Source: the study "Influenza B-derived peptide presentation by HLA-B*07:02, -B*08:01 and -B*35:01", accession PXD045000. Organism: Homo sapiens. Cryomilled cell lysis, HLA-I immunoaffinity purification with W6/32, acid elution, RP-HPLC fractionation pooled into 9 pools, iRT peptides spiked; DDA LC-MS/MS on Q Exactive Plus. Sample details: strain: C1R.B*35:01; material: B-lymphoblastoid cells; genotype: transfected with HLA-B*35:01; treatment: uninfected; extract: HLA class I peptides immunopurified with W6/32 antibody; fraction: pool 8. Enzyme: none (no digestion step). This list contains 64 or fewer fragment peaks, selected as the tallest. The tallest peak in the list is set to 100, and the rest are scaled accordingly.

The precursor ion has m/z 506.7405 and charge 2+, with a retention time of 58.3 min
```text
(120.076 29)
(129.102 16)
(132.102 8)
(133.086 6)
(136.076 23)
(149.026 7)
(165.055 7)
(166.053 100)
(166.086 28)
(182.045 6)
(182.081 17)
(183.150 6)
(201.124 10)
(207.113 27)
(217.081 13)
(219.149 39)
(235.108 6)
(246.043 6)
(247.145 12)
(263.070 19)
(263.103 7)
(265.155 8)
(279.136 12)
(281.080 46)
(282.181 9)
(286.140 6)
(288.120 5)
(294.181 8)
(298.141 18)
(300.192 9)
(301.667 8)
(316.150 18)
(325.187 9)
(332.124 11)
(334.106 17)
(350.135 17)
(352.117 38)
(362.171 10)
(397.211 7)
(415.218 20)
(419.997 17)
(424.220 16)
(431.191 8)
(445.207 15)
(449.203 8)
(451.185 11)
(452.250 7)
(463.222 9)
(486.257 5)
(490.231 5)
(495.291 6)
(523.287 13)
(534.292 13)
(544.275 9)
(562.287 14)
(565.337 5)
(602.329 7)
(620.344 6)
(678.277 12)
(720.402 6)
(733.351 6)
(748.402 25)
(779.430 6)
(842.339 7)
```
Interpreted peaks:
* 166.053 = y1
* 281.080 = y2
* 352.117 = y3
* 451.185 = y4
* 247.145 = b2
* 362.171 = b3
* 449.203 = b4
* 562.287 = b5
* 217.081 = y2-CH4SO
* 263.070 = y2-H2O
* 288.120 = y3-CH4SO
* 334.106 = y3-H2O
* 431.191 = b4-H2O
* 544.275 = b5-H2O
* 219.149 = a2
* 534.292 = a5
* 282.181 = int. SLV-H2O
* 286.140 = int. VAD
* 298.141 = int. DSL-H2O
* 300.192 = int. SLV
* 316.150 = int. DSL
* 332.124 = int. FDS-H2O
* 350.135 = int. FDS
* 415.218 = int. DSLV
* 463.222 = int. FDSL
Rank 1: VFDSLVADM[Oxidation]
Confidence: firm, 99%
Modifications: oxidation on M9
Elemental formula: C44H69N9O16S
Theoretical neutral mass: 1011.4583 Da
Matched intensity: 53%
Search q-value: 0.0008
Neutral mass: 1011.466 Da
Residues whose order the peaks leave open: V1-F2